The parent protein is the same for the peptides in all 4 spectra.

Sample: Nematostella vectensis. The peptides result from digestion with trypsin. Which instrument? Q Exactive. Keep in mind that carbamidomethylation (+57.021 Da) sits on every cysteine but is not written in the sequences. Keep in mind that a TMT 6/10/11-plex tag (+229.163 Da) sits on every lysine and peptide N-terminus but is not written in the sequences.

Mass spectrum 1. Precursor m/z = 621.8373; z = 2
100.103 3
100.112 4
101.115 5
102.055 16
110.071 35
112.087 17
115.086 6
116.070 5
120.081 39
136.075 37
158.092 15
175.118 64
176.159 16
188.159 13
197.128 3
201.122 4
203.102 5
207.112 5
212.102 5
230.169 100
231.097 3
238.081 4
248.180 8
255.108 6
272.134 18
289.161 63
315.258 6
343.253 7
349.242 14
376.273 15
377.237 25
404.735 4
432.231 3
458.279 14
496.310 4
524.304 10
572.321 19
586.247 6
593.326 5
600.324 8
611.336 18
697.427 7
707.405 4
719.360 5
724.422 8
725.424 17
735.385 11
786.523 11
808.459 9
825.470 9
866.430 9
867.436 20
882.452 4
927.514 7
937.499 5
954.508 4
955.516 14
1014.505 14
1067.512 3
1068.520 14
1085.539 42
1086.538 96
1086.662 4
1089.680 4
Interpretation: FFSLTENR
Reliability: confident, 99%
Assignments:
  102.055 immonium E
  112.087 immonium R-NH3
  120.081 immonium F
  158.092 y1-NH3
  175.118 y1
  230.169 cleaved tag
  272.134 y2-NH3
  289.161 y2
  349.242 a1
  377.237 b1
  496.310 a2
  524.304 b2
  593.326 b3-H2O
  611.336 b3
  719.360 y6
  724.422 b4
  825.470 b5
  866.430 y7
  954.508 b6

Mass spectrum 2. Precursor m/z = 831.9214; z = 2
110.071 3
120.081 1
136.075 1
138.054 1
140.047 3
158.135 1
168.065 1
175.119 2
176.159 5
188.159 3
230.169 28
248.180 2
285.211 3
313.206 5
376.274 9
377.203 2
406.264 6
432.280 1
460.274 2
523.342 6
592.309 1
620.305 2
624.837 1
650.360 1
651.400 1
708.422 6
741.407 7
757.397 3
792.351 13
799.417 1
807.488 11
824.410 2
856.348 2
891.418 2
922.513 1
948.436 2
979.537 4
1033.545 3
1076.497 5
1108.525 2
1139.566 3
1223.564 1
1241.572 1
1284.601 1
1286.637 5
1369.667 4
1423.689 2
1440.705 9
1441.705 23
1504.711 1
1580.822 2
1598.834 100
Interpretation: M[+15.9949]FCGDVGQFK
Reliability: confident, 99%
Assignments:
  120.081 immonium F
  230.169 cleaved tag
  376.274 y1
  377.203 b1
  460.274 b2-CH4SO
  523.342 y2
  620.305 b3-CH4SO
  651.400 y3
  708.422 y4
  792.351 b5-CH4SO
  807.488 y5
  856.348 b5
  891.418 b6-CH4SO
  922.513 y6
  948.436 b7-CH4SO
  979.537 y7
  1076.497 b8-CH4SO
  1139.566 y8
  1223.564 b9-CH4SO
  1286.637 y9

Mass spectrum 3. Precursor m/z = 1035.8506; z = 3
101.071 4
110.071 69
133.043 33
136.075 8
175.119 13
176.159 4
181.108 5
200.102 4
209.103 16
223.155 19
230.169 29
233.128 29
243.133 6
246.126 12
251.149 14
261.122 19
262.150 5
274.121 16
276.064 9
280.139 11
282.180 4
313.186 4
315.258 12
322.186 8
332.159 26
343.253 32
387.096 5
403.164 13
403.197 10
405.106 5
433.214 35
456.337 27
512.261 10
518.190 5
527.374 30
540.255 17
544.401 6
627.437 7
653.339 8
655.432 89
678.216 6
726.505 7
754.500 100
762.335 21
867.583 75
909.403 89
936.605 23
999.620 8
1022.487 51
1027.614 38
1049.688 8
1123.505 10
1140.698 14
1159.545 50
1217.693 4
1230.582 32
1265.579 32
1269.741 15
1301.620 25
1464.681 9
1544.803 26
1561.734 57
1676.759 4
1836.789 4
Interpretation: LLAQVLCLECDPYAAHIFEAEGNSR
Reliability: confident, 99%
Assignments:
  101.071 immonium Q
  110.071 immonium H
  133.043 immonium C(cam)
  136.075 immonium Y
  175.119 y1
  181.108 int AH-CO
  200.102 int AQ
  209.103 int AH
  223.155 int HI-CO
  230.169 cleaved tag
  233.128 int PY-CO
  243.133 int LE
  246.126 int LC-CO
  251.149 int HI
  261.122 int PY
  262.150 y2
  274.121 int LC
  276.064 int CD
  280.139 int AAH
  313.186 int LAQ
  315.258 a1
  322.186 int AHI
  332.159 int PYA
  343.253 b1
  387.096 int ECD-H2O
  403.164 int CLE
  403.197 int PYAA
  405.106 int ECD
  433.214 y4
  456.337 b2
  518.190 int LECD
  527.374 b3
  540.255 int PYAAH
  627.437 a4
  653.339 int PYAAHI
  655.432 b4
  726.505 a5
  754.500 b5
  762.335 y7
  867.583 b6
  909.403 y8
  999.620 a7
  1022.487 y9
  1027.614 b7
  1140.698 b8
  1159.545 y10
  1230.582 y11
  1269.741 b9
  1301.620 y12
  1464.681 y13
  1544.803 b11
  1561.734 y14
  1676.759 y15
  1836.789 y16

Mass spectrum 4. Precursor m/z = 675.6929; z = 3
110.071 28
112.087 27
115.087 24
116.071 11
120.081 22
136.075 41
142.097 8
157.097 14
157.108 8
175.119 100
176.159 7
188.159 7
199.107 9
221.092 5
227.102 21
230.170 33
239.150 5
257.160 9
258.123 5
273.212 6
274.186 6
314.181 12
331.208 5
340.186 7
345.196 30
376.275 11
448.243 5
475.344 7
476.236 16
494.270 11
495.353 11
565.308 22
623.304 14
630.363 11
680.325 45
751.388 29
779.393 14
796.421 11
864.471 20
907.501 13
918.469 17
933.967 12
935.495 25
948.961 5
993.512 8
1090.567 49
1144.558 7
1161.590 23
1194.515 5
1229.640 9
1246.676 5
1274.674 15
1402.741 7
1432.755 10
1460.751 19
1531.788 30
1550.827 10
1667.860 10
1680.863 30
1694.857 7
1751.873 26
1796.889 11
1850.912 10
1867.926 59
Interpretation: DMFGVRPEIWAYGVR
Reliability: confident, 99%
Assignments:
  112.087 immonium R-NH3
  120.081 immonium F
  136.075 immonium Y
  157.097 int GV
  157.108 y1-H2O
  175.119 y1
  199.107 int PE-CO
  221.092 int YG
  227.102 int PE
  230.170 cleaved tag
  257.160 y2-NH3
  258.123 int WA
  274.186 y2
  314.181 y3-NH3
  331.208 y3
  340.186 int PEI
  345.196 b1
  448.243 a2
  476.236 b2
  494.270 y4
  565.308 y5
  623.304 b3
  680.325 b4
  751.388 y6
  779.393 b5
  864.471 y7
  907.501 a6
  918.469 b6-NH3
  935.495 b6
  993.512 y8
  1090.567 y9
  1144.558 b8-NH3
  1161.590 b8
  1229.640 y10-NH3
  1246.676 y10
  1274.674 b9
  1432.755 a10
  1460.751 b10
  1531.788 b11
  1680.863 y14
  1694.857 b12
  1751.873 b13

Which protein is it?
HHIP-like protein 1 (NEMVEDRAFT_v1g83517, A7RJ26).

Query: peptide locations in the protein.
LLAQVLCLECDPYAAHIFEAEGNSR (66-90), DMFGVRPEIWAYGVR (384-398), MFCGDVGQFK (419-428), FFSLTENR (508-515).

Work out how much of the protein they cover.
10%, that is 58 of 581 residues.